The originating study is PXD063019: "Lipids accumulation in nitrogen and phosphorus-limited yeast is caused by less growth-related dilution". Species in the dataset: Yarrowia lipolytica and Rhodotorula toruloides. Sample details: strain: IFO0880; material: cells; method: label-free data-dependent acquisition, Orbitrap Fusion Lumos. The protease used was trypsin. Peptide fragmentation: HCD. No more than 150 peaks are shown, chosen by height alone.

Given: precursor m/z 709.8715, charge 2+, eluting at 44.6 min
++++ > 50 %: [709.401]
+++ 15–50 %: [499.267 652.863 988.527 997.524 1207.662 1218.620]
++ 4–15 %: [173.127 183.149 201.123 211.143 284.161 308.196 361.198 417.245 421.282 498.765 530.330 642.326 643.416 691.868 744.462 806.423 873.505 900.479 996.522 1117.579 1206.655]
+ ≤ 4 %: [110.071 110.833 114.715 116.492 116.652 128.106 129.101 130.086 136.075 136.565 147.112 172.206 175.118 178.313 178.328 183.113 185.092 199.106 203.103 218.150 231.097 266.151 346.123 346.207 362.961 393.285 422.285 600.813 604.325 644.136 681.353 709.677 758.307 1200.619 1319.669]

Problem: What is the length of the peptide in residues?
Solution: The peptide has 13 residues.

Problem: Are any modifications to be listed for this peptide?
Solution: No reportable modification.

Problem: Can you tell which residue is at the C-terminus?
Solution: Lysine, i.e. K.

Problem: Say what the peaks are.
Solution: 147.112 = y1 | 218.150 = y2 | 346.207 = y3 | 417.245 = y4 | 530.330 = y5 | 643.416 = y6 | 744.462 = y7 | 873.505 = y8 | 988.527 = y9 | 1117.579 = y10 | 1218.620 = y11 | 1319.669 = y12 | 201.123 = b2 | 129.101 = y1-H2O | 130.086 = y1-NH3 | 1200.619 = y11-H2O | 600.813 = y11-H2O(2+) | 183.113 = b2-H2O | 284.161 = b3-H2O | 173.127 = a2 | 346.123 = int(TED)

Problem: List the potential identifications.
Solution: VTTEDETILAQAK
Confidence in the match: very high, 99%
Other contenders: nothing close

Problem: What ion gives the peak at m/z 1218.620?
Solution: The peak at m/z 1218.620 is assigned to y11, which represents the last 11 residues (TEDETILAQAK), charge 1+.